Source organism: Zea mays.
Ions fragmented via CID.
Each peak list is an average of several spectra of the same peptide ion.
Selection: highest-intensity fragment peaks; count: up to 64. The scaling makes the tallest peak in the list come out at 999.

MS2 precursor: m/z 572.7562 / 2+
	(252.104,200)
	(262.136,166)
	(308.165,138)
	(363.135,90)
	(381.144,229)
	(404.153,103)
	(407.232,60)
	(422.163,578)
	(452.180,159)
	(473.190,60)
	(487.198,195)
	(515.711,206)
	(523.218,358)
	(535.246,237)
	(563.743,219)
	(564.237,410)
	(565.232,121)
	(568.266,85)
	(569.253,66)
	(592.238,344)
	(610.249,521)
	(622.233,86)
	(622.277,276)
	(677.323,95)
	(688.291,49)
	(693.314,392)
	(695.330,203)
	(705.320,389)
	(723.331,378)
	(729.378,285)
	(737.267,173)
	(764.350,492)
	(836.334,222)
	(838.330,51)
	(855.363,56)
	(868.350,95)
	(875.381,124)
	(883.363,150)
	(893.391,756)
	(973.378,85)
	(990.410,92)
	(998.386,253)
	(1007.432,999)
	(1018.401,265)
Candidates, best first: {"HNEAASIC(+57.02)DK": "99%"}
Chemical formula: C45H73N15O18S; Residues the ladder does not order: none
Fragment matches:
	(252.104,200) b2
	(262.136,166) y2
	(308.165,138) ?
	(363.135,90) b3-H2O
	(381.144,229) b3
	(404.153,103) y3-H2O
	(407.232,60) ?
	(422.163,578) y3
	(452.180,159) b4
	(473.190,60) ?
	(487.198,195) ?
	(515.711,206) ?
	(523.218,358) b5
	(535.246,237) y4
	(563.743,219) p-H2O++
	(564.237,410) p-NH3++
	(565.232,121) ?
	(568.266,85) ?
	(569.253,66) ?
	(592.238,344) b6-H2O
	(610.249,521) b6
	(622.233,86) ?
	(622.277,276) y5
	(677.323,95) ?
	(688.291,49) ?
	(693.314,392) y6
	(695.330,203) a7
	(705.320,389) b7-H2O
	(723.331,378) b7
	(729.378,285) ?
	(737.267,173) ?
	(764.350,492) y7
	(836.334,222) ?
	(838.330,51) ?
	(855.363,56) a8
	(868.350,95) ?
	(875.381,124) y8-H2O
	(883.363,150) b8
	(893.391,756) y8
	(973.378,85) ?
	(990.410,92) y9-NH3
	(998.386,253) b9
	(1007.432,999) y9
	(1018.401,265) ?